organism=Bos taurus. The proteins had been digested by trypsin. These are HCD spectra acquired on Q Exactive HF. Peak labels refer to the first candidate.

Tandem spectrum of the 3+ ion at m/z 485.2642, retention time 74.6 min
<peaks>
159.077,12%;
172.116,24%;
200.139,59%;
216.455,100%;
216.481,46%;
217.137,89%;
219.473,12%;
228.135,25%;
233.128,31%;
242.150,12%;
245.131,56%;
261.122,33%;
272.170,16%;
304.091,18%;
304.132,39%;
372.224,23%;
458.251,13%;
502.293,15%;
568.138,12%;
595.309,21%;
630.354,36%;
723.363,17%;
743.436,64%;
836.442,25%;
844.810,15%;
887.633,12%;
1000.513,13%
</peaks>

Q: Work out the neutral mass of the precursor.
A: M = (m/z − 1.00728) × 3 = 1452.771 Da.

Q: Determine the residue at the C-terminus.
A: The residue is arginine (R).

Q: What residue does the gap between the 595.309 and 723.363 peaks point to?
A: The gap is 128.054, which matches glutamine (Q), residue mass 128.059.

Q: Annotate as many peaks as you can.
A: a2 at 217.137, b2 at 245.131, y2 at 272.170, y3 at 458.251, y4 at 595.309, y5 at 723.363, y6 at 836.442

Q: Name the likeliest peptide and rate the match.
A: MLIPYIQHWPR - 99%

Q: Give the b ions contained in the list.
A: b2.